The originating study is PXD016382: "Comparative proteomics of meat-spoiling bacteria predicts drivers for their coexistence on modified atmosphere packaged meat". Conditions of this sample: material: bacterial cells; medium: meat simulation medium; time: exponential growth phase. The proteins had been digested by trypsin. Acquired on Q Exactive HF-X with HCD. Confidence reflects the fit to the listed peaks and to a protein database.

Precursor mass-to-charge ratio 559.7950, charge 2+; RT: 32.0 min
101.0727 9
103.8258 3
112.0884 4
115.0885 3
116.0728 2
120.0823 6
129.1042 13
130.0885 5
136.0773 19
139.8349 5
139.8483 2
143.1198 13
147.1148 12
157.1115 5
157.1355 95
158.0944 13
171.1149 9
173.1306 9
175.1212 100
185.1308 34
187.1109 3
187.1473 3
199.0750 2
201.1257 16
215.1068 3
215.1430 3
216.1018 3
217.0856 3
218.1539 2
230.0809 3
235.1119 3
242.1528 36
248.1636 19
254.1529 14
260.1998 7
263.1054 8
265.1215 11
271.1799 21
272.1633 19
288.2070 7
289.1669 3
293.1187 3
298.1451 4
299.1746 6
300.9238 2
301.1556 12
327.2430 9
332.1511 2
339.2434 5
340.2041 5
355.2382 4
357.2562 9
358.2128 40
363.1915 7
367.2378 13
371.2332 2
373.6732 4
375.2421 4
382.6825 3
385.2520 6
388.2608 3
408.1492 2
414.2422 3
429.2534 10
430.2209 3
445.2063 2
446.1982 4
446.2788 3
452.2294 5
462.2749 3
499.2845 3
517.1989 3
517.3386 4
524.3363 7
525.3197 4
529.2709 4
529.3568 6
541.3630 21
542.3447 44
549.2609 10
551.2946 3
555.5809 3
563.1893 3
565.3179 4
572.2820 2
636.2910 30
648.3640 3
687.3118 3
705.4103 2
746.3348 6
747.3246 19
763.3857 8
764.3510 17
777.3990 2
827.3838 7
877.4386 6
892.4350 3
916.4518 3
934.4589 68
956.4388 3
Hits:
1. AIGLQSGEDTK, probability 99%
Modifications: none; Calculated monoisotopic mass: 1117.5615 Da; Mass error: +12.4 ppm; Explained intensity: 40%; Bonds covered: 8 of 10; Precursor neutral mass: 1117.575 Da; Residues the ladder does not order: A1-I2, G7-E8
Annotation: 157.1355 (a2), 934.4589 (y9), 242.1528 (b3), 185.1308 (b2), 636.2910 (y6), 747.3246 (y7-NH3), 248.1636 (y2), 764.3510 (y7), 129.1042 (y1-H2O), 147.1148 (y1), 549.2609 (y5), 327.2430 (a4), 101.0727 (immonium Q), 363.1915 (y3), 877.4386 (y8), 299.1746 (int. GLQ), 746.3348 (y7-H2O), 130.0885 (y1-NH3), 373.6732 (y7-H2O++), 355.2382 (b4), 916.4518 (y9-H2O), 430.2209 (y8-H2O++), 382.6825 (y7++)